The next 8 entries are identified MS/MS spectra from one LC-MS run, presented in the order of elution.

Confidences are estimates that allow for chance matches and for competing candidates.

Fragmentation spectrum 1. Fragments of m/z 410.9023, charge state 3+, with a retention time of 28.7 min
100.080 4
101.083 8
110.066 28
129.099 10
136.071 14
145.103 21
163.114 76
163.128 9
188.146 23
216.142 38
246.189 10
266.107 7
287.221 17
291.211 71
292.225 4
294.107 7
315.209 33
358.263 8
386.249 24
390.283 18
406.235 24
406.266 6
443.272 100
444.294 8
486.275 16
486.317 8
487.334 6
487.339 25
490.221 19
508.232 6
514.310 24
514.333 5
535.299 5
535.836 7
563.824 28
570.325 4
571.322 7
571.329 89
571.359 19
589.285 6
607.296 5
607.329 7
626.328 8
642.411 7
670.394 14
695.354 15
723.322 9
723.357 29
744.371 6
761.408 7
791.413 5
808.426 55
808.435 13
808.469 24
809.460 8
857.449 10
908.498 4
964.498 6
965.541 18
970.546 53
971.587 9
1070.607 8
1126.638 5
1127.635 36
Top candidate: [iTRAQ4plex]-C[Methylthio]LTVHPVK[iTRAQ4plex]
Estimated probability: 0.90
Ion assignments:
291.211	y1
490.221	b3-H2O
390.283	y2
266.107	a1
294.107	b1
508.232	b3
589.285	b4-H2O
487.334	y3
744.371	b5
607.296	b4

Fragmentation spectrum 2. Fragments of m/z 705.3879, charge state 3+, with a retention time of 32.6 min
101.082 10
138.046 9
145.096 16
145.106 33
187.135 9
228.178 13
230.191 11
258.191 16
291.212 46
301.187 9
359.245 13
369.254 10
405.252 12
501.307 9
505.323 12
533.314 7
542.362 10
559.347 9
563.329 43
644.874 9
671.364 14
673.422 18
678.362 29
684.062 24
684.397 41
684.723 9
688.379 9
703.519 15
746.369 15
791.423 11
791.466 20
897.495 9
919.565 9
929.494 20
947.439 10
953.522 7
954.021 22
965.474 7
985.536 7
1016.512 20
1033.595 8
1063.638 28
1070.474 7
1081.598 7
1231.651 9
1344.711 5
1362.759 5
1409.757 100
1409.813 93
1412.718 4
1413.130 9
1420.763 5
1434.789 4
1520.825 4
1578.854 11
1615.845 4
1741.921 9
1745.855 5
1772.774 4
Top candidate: [iTRAQ4plex]-LTLSEM[Oxidation]TDK[iTRAQ4plex]LDSANK[iTRAQ4plex]
Estimated probability: 0.99
Ion assignments:
291.212	y1
563.329	y4
678.362	y5
1063.638	y7
258.191	b1
359.245	b2
405.252	y2
791.423	y6
501.307	internal DK[iTRAQ4plex]L
559.347	b4

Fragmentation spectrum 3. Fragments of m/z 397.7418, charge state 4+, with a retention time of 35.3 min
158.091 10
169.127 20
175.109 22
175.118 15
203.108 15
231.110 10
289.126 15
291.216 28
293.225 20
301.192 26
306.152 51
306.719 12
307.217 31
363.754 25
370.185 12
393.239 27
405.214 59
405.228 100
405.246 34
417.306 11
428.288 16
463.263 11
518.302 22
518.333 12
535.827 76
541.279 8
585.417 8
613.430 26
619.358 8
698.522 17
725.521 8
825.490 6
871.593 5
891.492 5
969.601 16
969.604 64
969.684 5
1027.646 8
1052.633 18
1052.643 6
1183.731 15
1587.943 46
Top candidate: [iTRAQ4plex]-K[iTRAQ4plex]PVIAGDTLVMR
Estimated probability: 0.99
Ion assignments:
405.228	y3
535.827	b8^2+
1587.943	parent
307.217	b3^2+
393.239	parent-H2O^4+
613.430	b3
363.754	b4^2+
518.302	y4
1052.633	b8-H2O
969.601	b7
1183.731	b9
175.118	y1
417.306	b1
158.091	y1-NH3
619.358	y5

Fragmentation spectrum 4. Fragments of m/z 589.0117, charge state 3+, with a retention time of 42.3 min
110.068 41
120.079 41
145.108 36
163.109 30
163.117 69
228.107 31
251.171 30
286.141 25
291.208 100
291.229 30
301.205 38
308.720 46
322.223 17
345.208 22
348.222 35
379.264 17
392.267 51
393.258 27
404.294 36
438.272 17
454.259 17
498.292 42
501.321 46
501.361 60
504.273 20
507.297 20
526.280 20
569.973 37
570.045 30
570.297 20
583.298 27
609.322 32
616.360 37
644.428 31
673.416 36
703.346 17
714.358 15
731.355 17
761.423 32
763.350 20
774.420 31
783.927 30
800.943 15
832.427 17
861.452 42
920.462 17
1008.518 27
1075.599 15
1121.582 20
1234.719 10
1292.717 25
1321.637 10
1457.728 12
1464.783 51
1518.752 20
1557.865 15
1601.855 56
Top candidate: [iTRAQ4plex]-K[iTRAQ4plex]NILFSGTDVVAGR
Estimated probability: 0.90
Ion assignments:
501.321	y5
861.452	y9
120.079	immonium F
609.322	y12-NH3^2+
644.428	b3
774.420	y8
1008.518	y10
1121.582	y11
379.264	b4^2+

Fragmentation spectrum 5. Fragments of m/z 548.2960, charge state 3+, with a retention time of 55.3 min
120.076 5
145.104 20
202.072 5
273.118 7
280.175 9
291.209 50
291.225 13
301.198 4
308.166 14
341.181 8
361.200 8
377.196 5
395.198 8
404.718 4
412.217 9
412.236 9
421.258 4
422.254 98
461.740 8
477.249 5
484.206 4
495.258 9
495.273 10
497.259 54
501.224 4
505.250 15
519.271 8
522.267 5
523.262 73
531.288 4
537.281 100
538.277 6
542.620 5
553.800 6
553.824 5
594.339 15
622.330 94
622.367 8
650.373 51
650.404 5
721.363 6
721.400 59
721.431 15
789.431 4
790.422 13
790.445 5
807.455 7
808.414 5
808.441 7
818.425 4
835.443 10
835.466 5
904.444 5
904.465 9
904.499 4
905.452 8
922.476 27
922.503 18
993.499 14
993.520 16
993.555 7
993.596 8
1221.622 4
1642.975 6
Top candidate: [iTRAQ4plex]-YSQVVSNALDMK[iTRAQ4plex]
Estimated probability: 0.99
Ion assignments:
537.281	y3
422.254	y2
622.330	b4
523.262	b3
721.400	b5
650.373	y4
922.476	b7
993.520	b8
505.250	b3-H2O
594.339	a4
790.422	b6-H2O
495.273	a3
835.443	y6
280.175	a1
904.465	b7-H2O
361.200	y5^2+
395.198	b2
519.271	y3-H2O
905.452	b7-NH3
461.740	y7^2+
808.441	b6
273.118	internal SNA
377.196	b2-H2O
542.620	parent-NH3^3+
1221.622	b10
818.425	y6-NH3

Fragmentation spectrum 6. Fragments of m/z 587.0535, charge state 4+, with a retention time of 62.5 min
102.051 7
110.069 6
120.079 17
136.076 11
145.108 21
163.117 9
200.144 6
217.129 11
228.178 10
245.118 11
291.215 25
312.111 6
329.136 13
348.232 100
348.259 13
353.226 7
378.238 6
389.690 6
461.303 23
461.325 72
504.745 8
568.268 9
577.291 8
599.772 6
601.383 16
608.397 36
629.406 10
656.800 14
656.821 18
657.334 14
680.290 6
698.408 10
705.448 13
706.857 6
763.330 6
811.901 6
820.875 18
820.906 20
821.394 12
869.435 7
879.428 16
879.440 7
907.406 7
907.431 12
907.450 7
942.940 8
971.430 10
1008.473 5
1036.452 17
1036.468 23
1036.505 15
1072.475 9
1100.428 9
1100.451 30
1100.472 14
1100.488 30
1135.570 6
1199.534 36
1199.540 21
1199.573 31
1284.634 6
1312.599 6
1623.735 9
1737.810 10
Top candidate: [iTRAQ4plex]-M[Oxidation]K[iTRAQ4plex]EC[Methylthio]EEVIVNDPFLGK[iTRAQ4plex]
Estimated probability: 0.99
Ion assignments:
348.232	y2
461.325	y3
608.397	y4
1199.534	b7
291.215	y1
1036.468	b6-CH4SO
145.108	intact tag
656.821	b8^2+
820.875	b11^2+
120.079	immonium F
1100.472	b6
705.448	y5
907.431	b5-CH4SO
971.430	b5
1737.810	b12
1072.475	a6
1623.735	b11-NH3
942.940	b13^2+
353.226	y5^2+
680.290	internal K[iTRAQ4plex]EC[Methylthio]E
1284.634	a8
1312.599	b8

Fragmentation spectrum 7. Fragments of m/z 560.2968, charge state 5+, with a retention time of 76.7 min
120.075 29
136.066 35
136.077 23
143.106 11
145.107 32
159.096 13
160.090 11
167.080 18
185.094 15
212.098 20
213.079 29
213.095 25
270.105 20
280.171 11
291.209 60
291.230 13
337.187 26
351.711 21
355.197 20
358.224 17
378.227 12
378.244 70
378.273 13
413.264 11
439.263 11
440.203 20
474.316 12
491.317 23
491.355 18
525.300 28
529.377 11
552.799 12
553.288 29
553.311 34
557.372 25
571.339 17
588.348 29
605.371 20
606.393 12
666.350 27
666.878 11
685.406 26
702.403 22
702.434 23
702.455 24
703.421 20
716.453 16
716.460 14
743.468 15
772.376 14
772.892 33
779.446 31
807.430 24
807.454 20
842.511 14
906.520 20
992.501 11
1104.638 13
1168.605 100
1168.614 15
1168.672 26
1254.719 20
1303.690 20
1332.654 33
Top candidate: [iTRAQ4plex]-K[iTRAQ4plex]GM[Oxidation]WVFDYPDPDGLGLPNLSK[iTRAQ4plex]
Estimated probability: 0.90
Ion assignments:
1168.605	b7
378.244	y2
291.209	y1
145.107	intact tag
779.446	a4
588.348	y4-NH3
666.350	b8^2+
685.406	y5-NH3
702.434	y5
136.077	immonium Y
351.711	y5^2+
807.454	b4
605.371	y4
906.520	b5
1254.719	y11
772.376	b10^2+
842.511	b5-CH4SO

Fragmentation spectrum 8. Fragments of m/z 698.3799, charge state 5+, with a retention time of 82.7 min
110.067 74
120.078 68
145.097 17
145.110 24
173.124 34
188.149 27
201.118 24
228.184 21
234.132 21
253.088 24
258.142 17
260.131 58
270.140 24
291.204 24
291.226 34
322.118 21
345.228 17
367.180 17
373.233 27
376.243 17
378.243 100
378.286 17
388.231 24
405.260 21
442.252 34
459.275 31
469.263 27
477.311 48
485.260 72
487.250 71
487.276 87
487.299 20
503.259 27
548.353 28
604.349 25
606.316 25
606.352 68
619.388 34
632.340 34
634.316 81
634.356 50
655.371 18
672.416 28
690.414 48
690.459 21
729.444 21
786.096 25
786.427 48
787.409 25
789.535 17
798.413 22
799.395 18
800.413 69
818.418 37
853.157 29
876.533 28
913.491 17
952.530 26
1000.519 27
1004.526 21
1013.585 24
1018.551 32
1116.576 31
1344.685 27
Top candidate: [iTRAQ4plex]-DLNFPSISLSENGLDK[iTRAQ4plex]DLIDHSVAAAVSK[iTRAQ4plex]
Estimated probability: 0.90
Ion assignments:
378.243	y2
800.413	b6-H2O
120.078	immonium F
477.311	y3
690.414	y6
786.427	y20^3+
818.418	b6
619.388	y5
1018.551	b8
459.275	a3
672.416	y6-H2O
876.533	y8
548.353	y4
503.259	internal DK[iTRAQ4plex]D
1000.519	b8-H2O
1013.585	y9
145.110	intact tag
1004.526	b26^3+
913.491	b7-H2O
345.228	a2

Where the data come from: Origin (species): Arabidopsis thaliana. The sample: material: root; fraction: SCX fraction 48. Proteins were cut into peptides with trypsin. Mass spectrometer used: TripleTOF 5600.